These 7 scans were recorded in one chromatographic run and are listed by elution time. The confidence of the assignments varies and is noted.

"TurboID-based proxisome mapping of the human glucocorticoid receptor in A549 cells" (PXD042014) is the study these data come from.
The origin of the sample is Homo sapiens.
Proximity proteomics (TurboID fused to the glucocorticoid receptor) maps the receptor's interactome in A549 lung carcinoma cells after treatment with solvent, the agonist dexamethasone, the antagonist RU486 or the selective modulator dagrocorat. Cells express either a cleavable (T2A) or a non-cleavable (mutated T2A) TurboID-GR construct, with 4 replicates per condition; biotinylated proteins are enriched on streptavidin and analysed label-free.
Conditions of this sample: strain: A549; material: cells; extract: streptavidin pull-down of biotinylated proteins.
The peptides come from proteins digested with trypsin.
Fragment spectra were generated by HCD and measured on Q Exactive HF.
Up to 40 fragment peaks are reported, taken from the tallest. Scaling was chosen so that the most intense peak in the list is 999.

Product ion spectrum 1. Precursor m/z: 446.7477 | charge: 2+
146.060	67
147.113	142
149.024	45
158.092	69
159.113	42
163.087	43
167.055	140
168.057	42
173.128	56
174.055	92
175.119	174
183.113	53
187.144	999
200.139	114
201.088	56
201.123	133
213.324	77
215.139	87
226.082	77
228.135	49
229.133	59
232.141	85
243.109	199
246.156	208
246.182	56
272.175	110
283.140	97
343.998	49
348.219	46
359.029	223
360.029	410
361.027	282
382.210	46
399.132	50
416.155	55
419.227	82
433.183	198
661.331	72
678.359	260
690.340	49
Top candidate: TINQW(kyn)VK
Confidence: 0.85
Species: Homo sapiens
Annotated peaks:
mz,ion
187.144,a2
678.359,y5
433.183,internal-NQW(kyn)
147.113,y1
215.139,b2
419.227,y3-NH3
661.331,y5-NH3
246.182,y2

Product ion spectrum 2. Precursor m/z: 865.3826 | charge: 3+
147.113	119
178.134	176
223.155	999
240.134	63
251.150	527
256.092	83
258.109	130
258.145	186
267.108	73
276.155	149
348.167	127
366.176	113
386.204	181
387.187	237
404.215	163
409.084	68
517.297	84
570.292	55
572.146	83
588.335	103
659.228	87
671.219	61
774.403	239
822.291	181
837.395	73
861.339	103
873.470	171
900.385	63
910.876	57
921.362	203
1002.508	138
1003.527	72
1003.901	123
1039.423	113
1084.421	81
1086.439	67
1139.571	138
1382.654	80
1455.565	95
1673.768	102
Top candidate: HIDC(cys)AYVYQNEHEVGEAIQEK
Confidence: 0.90
Species: Homo sapiens
Annotated peaks:
mz,ion
223.155,a2
251.150,b2
774.403,y7
387.187,y3-NH3
921.362,b7
258.145,y2-H2O
822.291,b6
386.204,y3-H2O
873.470,y8
404.215,y3
276.155,y2
1002.508,y9
1139.571,y10
258.109,internal-QE
348.167,b3-H2O
1003.901,b16^2+
147.113,y1
1039.423,b17^2+
366.176,b3
588.335,y5
861.339,b13^2+
1673.768,y14
1455.565,b11
659.228,b5
517.297,y4
572.146,internal-DC(cys)AY
1084.421,b8
1382.654,y12
267.108,internal-EH
837.395,y14^2+
409.084,internal-DC(cys)A
910.876,b14^2+
570.292,y10^2+

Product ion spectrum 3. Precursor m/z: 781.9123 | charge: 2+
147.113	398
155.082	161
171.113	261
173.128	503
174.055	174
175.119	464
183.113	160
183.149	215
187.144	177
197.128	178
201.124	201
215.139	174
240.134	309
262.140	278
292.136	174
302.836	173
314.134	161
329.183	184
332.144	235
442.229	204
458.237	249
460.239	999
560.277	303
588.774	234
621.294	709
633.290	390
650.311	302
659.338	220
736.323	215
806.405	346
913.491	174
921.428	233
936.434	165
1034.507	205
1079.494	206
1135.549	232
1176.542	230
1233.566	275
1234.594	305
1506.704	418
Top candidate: KAEVTLDGVW(kyn)PTDK
Confidence: 0.90
Species: Homo sapiens
Annotated peaks:
mz,ion
460.239,y4
147.113,y1
633.290,y5-NH3
806.405,y7
650.311,y5
262.140,y2
921.428,y8
1135.549,y10
1034.507,y9
442.229,y4-H2O
329.183,b3
913.491,b9
314.134,internal-PTD
183.113,b2-NH3

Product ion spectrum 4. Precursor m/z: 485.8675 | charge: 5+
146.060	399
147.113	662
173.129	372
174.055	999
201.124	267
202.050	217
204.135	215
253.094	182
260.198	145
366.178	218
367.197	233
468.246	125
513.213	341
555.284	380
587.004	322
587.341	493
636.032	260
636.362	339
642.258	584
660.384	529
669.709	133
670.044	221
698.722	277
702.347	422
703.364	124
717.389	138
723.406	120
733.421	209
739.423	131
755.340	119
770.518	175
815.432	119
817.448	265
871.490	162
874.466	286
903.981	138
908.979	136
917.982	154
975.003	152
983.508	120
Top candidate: LW(diox)STFHRPELVRPALENSLK
Confidence: 0.35
Annotated peaks:
mz,ion
147.113,y1
587.341,y15^3+ iso1
636.362,y16^3+ iso1
587.004,y15^3+
698.722,y18^3+
636.032,y16^3+
670.044,y17^3+ iso1
733.421,y13^2+
871.490,y8
260.198,y2
669.709,y17^3+

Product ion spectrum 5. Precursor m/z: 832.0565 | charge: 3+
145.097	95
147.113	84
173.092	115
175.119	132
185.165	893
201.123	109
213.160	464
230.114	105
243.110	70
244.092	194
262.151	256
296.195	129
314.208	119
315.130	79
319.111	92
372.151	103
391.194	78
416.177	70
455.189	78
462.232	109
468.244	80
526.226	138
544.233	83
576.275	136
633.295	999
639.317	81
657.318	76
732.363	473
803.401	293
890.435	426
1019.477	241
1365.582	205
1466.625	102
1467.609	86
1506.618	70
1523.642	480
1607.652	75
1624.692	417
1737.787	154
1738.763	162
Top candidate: unknown

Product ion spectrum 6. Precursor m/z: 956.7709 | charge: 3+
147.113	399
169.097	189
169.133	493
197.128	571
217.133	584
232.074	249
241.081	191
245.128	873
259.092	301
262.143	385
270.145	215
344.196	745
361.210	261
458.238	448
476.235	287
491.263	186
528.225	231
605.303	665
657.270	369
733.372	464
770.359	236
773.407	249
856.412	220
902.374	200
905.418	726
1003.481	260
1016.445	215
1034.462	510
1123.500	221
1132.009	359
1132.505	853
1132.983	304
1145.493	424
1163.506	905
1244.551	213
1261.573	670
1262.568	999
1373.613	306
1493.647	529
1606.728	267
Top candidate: FPVFNPATEEELCQVEEGDKEDVDK as its M+1 isotope
Confidence: 0.95
Species: Homo sapiens
Annotated peaks:
mz,ion
1262.568,y11
1163.506,y10
245.128,b2
1132.505,b20^2+ iso1
344.196,b3
905.418,y8
1261.573,b11
605.303,b5
217.133,a2
197.128,internal-PV
1493.647,y13
1034.462,y9
169.133,internal-PV-CO
733.372,y6
458.238,internal-PVFN
1145.493,y10-H2O
147.113,y1
262.143,y2
657.270,internal-PATEEE
1132.009,b20^2+
1373.613,y12-NH3
259.092,internal-EE
476.235,y4
1606.728,y14
361.210,y3
1003.481,b9
773.407,b7
232.074,internal-CQ
1123.500,b20-NH3^2+
270.145,internal-PAT
1016.445,y9-H2O
1244.551,b11-NH3
241.081,internal-EE-H2O
169.097,internal-PA
491.263,b4

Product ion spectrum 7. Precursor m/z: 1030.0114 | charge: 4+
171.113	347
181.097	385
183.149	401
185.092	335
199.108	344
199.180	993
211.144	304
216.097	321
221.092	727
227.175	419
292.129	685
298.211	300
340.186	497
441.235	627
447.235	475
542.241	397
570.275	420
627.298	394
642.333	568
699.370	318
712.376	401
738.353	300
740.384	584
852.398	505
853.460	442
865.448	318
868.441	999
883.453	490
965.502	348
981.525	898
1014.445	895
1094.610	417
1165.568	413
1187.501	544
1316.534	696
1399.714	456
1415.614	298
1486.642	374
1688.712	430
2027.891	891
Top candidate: IIPTLEEGLQLPSPTATSQLPLESDAVEC(cys)LNYQHYK
Confidence: 0.40
Annotated peaks:
mz,ion
199.180,a2
1014.445,y16^2+
2027.891,y16
1316.534,y9
292.129,internal-YQ
441.235,internal-PTLE
1187.501,y8
852.398,y6
340.186,internal-PLE
447.235,y3
853.460,b8
1688.712,y13
570.275,internal-PTLEE
227.175,b2
1094.610,b10
183.149,internal-IP-CO
627.298,internal-PTLEEG
181.097,internal-PT-H2O
1486.642,y11
965.502,y7
171.113,internal-GL
199.108,internal-PT
185.092,internal-PS
216.097,internal-SQ
211.144,internal-IP
738.353,y5
1415.614,y10